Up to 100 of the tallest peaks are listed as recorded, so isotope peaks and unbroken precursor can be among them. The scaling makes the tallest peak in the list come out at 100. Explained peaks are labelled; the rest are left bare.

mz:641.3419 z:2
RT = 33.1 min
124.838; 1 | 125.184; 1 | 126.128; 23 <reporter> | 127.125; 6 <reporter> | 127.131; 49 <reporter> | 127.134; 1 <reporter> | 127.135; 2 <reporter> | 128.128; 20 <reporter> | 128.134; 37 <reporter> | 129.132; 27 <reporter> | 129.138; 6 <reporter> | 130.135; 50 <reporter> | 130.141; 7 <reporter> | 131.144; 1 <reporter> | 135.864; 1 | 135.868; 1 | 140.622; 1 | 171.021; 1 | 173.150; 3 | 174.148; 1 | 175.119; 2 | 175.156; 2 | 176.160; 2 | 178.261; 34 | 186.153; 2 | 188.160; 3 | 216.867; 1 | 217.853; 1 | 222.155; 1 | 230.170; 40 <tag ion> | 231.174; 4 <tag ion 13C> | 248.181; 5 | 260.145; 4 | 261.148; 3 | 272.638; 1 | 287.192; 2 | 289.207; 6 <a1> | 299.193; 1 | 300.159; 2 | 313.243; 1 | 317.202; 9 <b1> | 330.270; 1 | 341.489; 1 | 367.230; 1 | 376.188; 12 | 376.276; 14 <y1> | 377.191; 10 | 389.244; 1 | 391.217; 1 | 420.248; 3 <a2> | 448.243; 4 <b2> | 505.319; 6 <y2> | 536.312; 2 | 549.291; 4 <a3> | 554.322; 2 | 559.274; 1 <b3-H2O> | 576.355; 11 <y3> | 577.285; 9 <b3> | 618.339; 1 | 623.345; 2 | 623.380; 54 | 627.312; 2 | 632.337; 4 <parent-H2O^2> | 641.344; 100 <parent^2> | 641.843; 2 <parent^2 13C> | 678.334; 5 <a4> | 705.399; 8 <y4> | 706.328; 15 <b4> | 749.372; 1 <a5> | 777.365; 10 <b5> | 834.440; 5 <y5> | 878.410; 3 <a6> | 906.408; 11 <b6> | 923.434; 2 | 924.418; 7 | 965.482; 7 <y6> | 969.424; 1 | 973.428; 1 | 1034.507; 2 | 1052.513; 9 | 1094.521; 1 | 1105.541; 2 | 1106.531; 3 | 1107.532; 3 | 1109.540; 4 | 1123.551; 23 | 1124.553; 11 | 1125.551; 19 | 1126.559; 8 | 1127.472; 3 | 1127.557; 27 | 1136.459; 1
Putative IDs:
1. [TMT6plex]-SMEEAEK[TMT6plex] (99%)
Modified residues: a TMT 6/10/11-plex tag on the N-terminus and a TMT 6/10/11-plex tag on K7; Share of listed intensity explained: 64%; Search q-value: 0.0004; Order not shown by the fragments: none

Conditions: Organism(s): Cricetulus griseus. The protease here was trypsin. Instrument used: Orbitrap Fusion Lumos. Fragmentation used: HCD.